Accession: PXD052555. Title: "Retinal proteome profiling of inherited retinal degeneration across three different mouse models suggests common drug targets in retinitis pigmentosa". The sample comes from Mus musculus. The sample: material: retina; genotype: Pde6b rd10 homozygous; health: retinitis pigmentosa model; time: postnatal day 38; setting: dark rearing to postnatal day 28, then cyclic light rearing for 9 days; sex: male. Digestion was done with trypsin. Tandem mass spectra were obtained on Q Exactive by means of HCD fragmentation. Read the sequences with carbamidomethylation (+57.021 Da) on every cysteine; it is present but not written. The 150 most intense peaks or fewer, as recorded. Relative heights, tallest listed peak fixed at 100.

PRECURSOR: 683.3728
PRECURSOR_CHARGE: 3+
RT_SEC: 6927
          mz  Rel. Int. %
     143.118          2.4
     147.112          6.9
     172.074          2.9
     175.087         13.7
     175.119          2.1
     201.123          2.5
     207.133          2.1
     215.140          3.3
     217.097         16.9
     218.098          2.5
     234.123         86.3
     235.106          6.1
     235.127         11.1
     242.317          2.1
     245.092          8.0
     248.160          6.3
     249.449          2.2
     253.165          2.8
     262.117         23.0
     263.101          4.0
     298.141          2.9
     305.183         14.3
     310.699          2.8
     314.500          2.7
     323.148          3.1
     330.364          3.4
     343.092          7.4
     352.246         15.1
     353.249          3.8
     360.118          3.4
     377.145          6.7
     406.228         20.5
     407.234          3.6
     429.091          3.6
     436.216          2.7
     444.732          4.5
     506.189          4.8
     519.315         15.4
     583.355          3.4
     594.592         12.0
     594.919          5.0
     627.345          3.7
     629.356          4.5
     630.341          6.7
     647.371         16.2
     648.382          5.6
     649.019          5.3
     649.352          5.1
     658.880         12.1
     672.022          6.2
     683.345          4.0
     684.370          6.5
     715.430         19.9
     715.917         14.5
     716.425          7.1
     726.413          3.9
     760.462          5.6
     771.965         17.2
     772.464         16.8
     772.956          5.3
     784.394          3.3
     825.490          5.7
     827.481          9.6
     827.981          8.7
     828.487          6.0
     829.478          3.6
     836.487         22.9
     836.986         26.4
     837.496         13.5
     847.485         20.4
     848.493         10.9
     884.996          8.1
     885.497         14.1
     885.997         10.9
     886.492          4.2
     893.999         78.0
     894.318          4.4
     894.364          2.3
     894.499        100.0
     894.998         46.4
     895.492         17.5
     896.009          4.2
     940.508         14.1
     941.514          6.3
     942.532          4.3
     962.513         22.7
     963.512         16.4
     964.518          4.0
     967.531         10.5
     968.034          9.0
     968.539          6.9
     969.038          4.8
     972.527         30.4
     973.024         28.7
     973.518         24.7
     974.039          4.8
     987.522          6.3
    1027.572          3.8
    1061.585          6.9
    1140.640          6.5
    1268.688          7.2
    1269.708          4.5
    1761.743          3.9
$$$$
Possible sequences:
1) NFDEILRVVDSLQLTGTK (0.99)
Elemental formula: C90H150N24O30 | Calculated monoisotopic mass: 2047.0950 Da | Precursor mass error: +0.8 ppm | Share of listed intensity explained: 69% | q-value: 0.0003 | Protein: Peroxiredoxin-6 (Prdx6, O08709) | Location: 156-173 | Protein's organism: Mus musculus
Fragment ions:
m/z 147.112: y1
m/z 248.160: y2
m/z 305.183: y3
m/z 406.228: y4
m/z 519.315: y5
m/z 647.371: y6
m/z 760.462: y7
m/z 847.485: y8
m/z 962.513: y9
m/z 1061.585: y10
m/z 658.880: y12(2+)
m/z 715.430: y13(2+)
m/z 771.965: y14(2+)
m/z 836.487: y15(2+)
m/z 893.999: y16(2+)
m/z 967.531: y17(2+)
m/z 262.117: b2
m/z 377.145: b3
m/z 506.189: b4
m/z 444.732: b7(2+)
m/z 987.522: b8
m/z 629.356: y6-H2O
m/z 630.341: y6-NH3
m/z 829.478: y8-H2O
m/z 827.481: y15-H2O(2+)
m/z 884.996: y16-H2O(2+)
m/z 885.497: y16-NH3(2+)
m/z 245.092: b2-NH3
m/z 360.118: b3-NH3
m/z 436.216: b7-NH3(2+)
m/z 234.123: a2
m/z 201.123: int. SL
m/z 215.140: int. LT
m/z 235.106: int. FD-CO
m/z 263.101: int. FD
m/z 235.127: a2 M+1
m/z 407.234: y4 M+1
m/z 772.464: y14(2+) M+1
m/z 827.981: y15-H2O(2+) M+1
m/z 828.487: y15-H2O(2+) M+2
m/z 836.986: y15(2+) M+1
m/z 848.493: y8 M+1
m/z 885.997: y16-NH3(2+) M+1
m/z 886.492: y16-NH3(2+) M+2
m/z 894.499: y16(2+) M+1
m/z 894.998: y16(2+) M+2
m/z 895.492: y16(2+) M+3
m/z 963.512: y9 M+1
m/z 964.518: y9 M+2
m/z 968.034: y17(2+) M+1
m/z 968.539: y17(2+) M+2
m/z 969.038: y17(2+) M+3